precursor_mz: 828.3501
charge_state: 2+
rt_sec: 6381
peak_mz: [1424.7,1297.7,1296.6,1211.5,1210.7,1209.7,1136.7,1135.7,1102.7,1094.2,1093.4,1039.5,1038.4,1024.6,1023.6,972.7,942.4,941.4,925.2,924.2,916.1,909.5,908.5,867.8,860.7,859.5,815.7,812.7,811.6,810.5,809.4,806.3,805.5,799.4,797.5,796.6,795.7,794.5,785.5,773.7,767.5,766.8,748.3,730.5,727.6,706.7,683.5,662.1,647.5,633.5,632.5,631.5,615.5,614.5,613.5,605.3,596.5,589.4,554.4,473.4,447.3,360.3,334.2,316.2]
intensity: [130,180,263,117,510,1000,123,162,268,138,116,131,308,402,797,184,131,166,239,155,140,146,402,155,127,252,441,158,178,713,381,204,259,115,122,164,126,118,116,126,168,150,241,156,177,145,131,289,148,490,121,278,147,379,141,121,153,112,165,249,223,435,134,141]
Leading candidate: DSMIWDC(cam)TC(pam)IGAGR - 90%
Chemical formula: C67H106N20O23S3
Mass error: -2.7 ppm
Matched intensity: 45%
Bonds covered: 9 of 13
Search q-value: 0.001
Taxon: Homo sapiens
Order taken from the database: D1-S2, C7-T8, G11-A12, G13-R14
Identified fragments: {"b_3-H2O": 316.2, "b_3": 334.2, "y_4": 360.3, "b_4": 447.3, "y_5": 473.4, "a_5 or y_10^2": 605.3, "b_5": 633.5, "y_6": 647.5, "y_11^2": 662.1, "y_12^2": 727.6, "b_6-H2O or y_7-H2O": 730.5, "b_6 or y_7": 748.3, "y_8": 908.5, "y_8 M+1": 909.5, "y_9": 1023.6, "y_9 M+1": 1024.6, "y_10": 1209.7, "y_10 M+1": 1210.7, "b_10": 1296.6, "b_10 M+1": 1297.7, "b_12": 1424.7}

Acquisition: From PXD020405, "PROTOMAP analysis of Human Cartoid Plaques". The sample is from Homo sapiens. Conditions of this sample: material: carotid atherosclerotic plaque tissue; clinical group: carotid atherosclerosis; method: SDS-PAGE in-gel tryptic digest, label-free LC-MS/MS; fraction: gel band 2. Enzyme: trypsin. MS2 fragmentation method: CID. MS2 resolution: low (0.5 m/z tolerance).